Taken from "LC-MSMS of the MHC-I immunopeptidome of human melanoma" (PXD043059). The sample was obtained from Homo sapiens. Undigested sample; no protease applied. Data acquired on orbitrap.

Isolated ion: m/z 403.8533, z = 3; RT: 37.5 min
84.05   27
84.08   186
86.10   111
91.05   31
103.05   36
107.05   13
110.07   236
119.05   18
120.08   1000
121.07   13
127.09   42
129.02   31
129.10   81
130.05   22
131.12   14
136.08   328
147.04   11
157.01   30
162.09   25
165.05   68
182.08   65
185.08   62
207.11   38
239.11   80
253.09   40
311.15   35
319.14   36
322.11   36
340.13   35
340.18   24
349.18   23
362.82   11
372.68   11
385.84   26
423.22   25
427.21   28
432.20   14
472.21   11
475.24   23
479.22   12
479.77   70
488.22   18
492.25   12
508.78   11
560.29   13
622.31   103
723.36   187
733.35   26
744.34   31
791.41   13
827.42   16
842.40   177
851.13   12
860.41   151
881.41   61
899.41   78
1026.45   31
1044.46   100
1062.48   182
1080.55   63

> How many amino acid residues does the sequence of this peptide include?
9 residues in total.

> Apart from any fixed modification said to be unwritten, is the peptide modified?
No modifications to list.

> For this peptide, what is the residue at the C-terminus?
Y, that is, tyrosine.

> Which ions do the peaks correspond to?
imm H 110.07 | imm F 120.08 | imm Y 136.08 | y1 182.08 | a2 207.11 | int HT 239.11 | int DH 253.09 | y2 319.14 | int SDH-H2O 322.11 | int SDH 340.13 | y3 475.24 | y7-H2O^2 479.22 | y7^2 488.22 | y4 622.31 | y5 723.36 | y6-H2O 842.40 | y6 860.41 | y8-H2O 1044.46 | y8 1062.48

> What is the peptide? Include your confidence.
FSDHTFRHY - 99%

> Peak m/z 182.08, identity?
It is y1 at m/z 182.08: the last residue (Y), charge 1+.

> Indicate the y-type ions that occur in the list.
y1, y2, y3, y4, y5, y6, y7 and y8.

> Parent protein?
Integrator complex subunit 4 (INTS4, Q96HW7), residues 565 to 573.